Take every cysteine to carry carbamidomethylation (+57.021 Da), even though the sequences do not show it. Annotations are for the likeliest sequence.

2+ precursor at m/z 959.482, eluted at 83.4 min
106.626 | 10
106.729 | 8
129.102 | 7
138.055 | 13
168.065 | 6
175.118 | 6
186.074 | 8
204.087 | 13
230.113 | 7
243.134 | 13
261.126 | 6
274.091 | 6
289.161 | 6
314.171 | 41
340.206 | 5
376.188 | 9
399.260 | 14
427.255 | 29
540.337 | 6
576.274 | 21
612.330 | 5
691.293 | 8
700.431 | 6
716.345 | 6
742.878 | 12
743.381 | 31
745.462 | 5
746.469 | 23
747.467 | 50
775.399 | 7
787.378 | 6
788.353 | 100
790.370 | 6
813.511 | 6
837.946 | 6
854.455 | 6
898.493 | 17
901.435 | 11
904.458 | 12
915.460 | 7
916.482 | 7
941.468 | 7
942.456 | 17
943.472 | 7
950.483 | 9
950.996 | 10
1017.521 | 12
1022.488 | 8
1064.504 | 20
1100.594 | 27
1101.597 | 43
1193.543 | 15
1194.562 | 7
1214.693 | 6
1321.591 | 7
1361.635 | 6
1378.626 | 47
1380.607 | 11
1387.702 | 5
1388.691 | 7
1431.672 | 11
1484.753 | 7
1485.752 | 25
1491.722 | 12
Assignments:
y7+	788.35
y12+	1378.63
b3+	314.17
b4+	427.26
y5+	576.27
y9+	1064.50
y10+	1193.54
a4+	399.26
b2+	243.13
b9+	1017.52
y13+	1491.72
y8+	901.44
prec-H2O++	950.48
y6+	691.29
y11+	1321.59
y1+	175.12
b5+	540.34
b8+	854.46
y2+	289.16
Potential peptides:
1. IEALIGQEYIPN[Deamidated]GTENR: confident
PTMs: deamidation on N12 | Calculated mass: 1916.9480 Da | Order taken from the database: I1-E2, G13-E15

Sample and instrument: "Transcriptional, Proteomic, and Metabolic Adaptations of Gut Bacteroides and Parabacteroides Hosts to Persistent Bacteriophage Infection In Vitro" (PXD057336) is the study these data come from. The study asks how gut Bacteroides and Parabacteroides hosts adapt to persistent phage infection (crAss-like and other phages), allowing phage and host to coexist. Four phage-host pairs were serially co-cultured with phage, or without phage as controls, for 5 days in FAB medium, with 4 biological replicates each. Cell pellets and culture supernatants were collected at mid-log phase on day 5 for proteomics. enzyme=trypsin. Data were collected with HCD fragmentation on Orbitrap Exploris 480.